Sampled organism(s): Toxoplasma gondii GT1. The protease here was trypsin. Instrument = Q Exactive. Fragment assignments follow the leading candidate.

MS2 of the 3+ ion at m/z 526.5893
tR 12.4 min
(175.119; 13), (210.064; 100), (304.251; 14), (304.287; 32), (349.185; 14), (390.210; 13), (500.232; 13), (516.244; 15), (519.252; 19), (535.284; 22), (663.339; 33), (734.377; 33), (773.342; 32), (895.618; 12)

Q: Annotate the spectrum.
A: 175.12 [y1], 349.19 [y3], 535.28 [y5], 663.34 [y7], 734.38 [y8], 516.24 [b4], 773.34 [b6]

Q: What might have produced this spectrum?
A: TREEQEAAGASVSSR (confidence 0.99)